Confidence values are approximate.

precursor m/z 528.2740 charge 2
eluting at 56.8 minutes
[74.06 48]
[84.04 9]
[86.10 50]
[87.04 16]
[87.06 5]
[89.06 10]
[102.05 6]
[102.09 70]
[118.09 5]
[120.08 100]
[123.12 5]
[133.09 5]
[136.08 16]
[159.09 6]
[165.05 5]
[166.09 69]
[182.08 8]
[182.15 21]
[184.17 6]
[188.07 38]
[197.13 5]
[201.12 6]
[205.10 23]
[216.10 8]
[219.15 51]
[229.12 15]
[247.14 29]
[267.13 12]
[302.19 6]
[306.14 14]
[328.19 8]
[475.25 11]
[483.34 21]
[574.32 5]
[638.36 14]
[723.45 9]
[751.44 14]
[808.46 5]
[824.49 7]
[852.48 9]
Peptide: FVVEVNTTF
P(correct): 0.99
Mods: none; Elemental formula: C50H74N10O15; Theoretical neutral mass: 1054.5335 Da; Precursor error: -0.1 ppm; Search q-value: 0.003; Taxon: Homo sapiens; Precursor neutral mass: 1054.533 Da
Interpreted peaks: 74.06 = imm T | 84.04 = imm E-H2O | 87.06 = imm N | 102.05 = imm E | 120.08 = imm F | 166.09 = y1 | 219.15 = a2 | 247.14 = b2 | 267.13 = y2 | 328.19 = VVE internal | 475.25 = b4 | 574.32 = b5

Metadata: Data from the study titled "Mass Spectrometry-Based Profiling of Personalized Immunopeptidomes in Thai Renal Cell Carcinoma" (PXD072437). The sample was obtained from Homo sapiens. Conditions of this sample: material: kidney tumour tissue; clinical group: renal cell carcinoma; extract: HLA class I immunopeptides (W6/32 immunoprecipitation); fraction: 6. The peptides were not produced by a protease digestion step. Acquisition instrument: Q Exactive HF.